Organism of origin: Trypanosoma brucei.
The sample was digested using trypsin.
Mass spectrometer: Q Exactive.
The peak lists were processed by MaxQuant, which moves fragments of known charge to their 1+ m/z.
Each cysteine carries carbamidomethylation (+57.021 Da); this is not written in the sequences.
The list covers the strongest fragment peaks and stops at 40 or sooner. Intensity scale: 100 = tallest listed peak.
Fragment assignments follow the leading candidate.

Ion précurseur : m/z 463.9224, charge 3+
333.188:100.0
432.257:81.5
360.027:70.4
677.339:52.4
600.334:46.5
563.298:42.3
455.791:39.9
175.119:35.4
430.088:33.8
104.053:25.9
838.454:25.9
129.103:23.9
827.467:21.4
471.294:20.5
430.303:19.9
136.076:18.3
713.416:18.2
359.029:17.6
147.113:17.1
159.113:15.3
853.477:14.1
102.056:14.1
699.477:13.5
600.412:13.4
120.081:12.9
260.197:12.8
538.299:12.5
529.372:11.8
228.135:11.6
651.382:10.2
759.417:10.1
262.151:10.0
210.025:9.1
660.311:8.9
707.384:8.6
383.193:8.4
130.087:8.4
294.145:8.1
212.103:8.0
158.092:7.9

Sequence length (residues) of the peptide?
13 residues in total.

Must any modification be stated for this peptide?
The answer is no.

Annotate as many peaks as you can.
* 175.119 = y1
* 262.151 = y2
* 333.188 = y3
* 432.257 = y4
* 563.298 = y5
* 677.339 = y6
* 471.294 = b5
* 600.334 = b6
* 713.416 = b7
* 827.467 = b8
* 158.092 = y1-NH3
* 660.311 = y6-NH3
* 228.135 = IN internal
* 102.056 = imm(E)
* 104.053 = imm(M)

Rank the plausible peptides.
KASALEINMVASR (confidence 99%)

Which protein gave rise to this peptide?
T-complex protein 1, zeta subunit, putative (Tb11.02.0750, Q386I7), residues 18 to 30.

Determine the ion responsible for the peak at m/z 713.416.
m/z 713.416 is identified as b7, representing the first 7 residues (KASALEI), charge 1+.

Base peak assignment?
m/z 333.188, ion y3, the last 3 residues (ASR), charge 1+.

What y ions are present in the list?
y1, y2, y3, y4, y5 and y6.